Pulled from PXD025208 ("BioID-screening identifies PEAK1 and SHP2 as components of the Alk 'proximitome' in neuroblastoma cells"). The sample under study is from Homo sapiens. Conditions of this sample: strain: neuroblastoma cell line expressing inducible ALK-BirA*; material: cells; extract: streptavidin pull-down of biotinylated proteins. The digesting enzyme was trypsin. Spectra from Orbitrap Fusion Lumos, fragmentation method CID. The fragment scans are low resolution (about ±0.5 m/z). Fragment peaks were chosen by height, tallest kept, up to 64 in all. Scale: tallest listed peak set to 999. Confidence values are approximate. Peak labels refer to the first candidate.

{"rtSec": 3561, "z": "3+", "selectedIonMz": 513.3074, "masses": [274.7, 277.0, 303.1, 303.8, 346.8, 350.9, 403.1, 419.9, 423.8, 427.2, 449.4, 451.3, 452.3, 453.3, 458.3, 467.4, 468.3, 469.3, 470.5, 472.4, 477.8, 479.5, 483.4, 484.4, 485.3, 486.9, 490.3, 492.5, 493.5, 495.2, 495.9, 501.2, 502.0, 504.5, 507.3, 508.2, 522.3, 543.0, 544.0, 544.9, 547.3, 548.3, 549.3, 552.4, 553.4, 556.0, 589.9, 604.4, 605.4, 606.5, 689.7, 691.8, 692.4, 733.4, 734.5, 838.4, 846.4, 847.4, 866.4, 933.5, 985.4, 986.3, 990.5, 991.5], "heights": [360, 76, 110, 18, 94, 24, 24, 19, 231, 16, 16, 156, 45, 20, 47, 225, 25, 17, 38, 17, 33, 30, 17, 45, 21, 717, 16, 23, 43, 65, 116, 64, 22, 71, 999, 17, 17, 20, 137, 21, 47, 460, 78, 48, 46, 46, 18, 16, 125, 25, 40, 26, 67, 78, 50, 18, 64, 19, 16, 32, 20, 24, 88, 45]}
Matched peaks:
- 451.3: y1+
- 548.3: y2+
- 274.7: y2++
- 605.4: y3+
- 692.4: y4+
- 346.8: y4++
- 403.1: y5++
- 733.4: b4+
- 846.4: b5+
- 423.8: b5++
- 933.5: b6+
- 467.4: b6++
- 990.5: b7+
- 495.9: b7++
- 544.0: b8++
- 486.9: b7-H2O++
- 303.1: y3++ or b3++
- 507.3: precursor-H2O+++
- 452.3: y1+ 13C
- 549.3: y2+ 13C
- 606.5: y3+ 13C
- 847.4: b5+ 13C
- 991.5: b7+ 13C
First choice: [TMTpro]-ADIEISGPK[TMTpro] (0.99)
Formula: C56[13C]14H118N12[15N]4O21
Monoisotopic mass: 1536.9009 Da
Mass error: -0.3 ppm
Protein match: Neuroblast differentiation-associated protein AHNAK (AHNAK, Q09666)
Location: 4343-4351
Protein's organism: Homo sapiens